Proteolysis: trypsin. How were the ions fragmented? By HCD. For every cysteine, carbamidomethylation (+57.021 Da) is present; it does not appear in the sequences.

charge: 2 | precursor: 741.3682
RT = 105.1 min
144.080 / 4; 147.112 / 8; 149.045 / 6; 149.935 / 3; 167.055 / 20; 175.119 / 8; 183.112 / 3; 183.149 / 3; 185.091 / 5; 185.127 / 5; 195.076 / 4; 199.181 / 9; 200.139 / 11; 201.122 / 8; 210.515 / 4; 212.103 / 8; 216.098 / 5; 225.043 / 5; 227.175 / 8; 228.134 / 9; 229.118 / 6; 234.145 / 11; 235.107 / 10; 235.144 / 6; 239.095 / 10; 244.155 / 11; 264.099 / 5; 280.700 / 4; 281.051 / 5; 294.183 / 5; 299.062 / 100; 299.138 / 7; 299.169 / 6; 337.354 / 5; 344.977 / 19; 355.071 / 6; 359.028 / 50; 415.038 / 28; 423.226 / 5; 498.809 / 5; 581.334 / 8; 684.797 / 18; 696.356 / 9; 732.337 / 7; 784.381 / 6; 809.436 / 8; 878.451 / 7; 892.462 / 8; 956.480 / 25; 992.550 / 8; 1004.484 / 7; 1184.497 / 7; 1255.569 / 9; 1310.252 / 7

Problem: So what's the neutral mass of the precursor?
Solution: Multiplying (m/z − 1.00728) by 2 gives a neutral mass of 1480.722 Da.

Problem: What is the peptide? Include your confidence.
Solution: NPSQVM(+15.99)LDSFISK
Posterior probability: 0.99
Other possibilities: none found

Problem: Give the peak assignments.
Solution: 147.112 y1 | 195.076 b2-NH3 | 212.103 b2 | 234.145 y2 | 299.138 b3 | 581.334 y5 | 696.356 y6 | 809.436 y7 | 956.480 y8

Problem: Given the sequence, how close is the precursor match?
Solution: Calculated m/z: 741.3689; error: -0.9 ppm.